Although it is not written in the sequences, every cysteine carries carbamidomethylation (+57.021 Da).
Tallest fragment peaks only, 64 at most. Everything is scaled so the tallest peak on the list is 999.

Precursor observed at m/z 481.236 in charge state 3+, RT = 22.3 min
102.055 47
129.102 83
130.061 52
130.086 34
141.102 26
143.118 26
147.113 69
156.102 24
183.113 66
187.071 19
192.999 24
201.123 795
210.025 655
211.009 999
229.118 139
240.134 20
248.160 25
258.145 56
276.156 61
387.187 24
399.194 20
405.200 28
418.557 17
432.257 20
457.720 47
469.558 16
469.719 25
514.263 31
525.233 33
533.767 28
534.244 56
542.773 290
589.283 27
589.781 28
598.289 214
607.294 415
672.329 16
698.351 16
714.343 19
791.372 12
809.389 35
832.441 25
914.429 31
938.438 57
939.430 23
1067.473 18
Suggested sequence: DLEGLSQ(deam)RHEEK
Probability: 99%
Modified residues: deamidation on Q7
Formula: C59H96N18O24
Explained intensity: 52%
Order taken from the database: D1-L2, S6-Q7, R8-H9
Fragment assignments:
immonium E 102.055
y1-H2O 129.102
y1-NH3 130.086
y1 147.113
internal-EG 187.071
a2 201.123
b2 229.118
y2-H2O 258.145
y2 276.156
y3-H2O 387.187
y3 405.200
y7++ 457.720
y8++ 514.263
y4-NH3 525.233
y9-H2O++ 533.767
y9++ 542.773
y10-H2O++ 598.289
y10++ 607.294
y5 698.351
y6-H2O 809.389
y7 914.429

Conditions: The sample is from Homo sapiens. Sample conditions: strain: HUVEC; material: endothelial cell lysate immunoprecipitate; genotype: p130Cas 15F mutant overexpression; treatment: VEGF; time: 10 min; extract: p130Cas IP; method: nanoLC-MS/MS Q Exactive, label-free DDA. For digestion, trypsin was used. Ion dissociation was performed by HCD.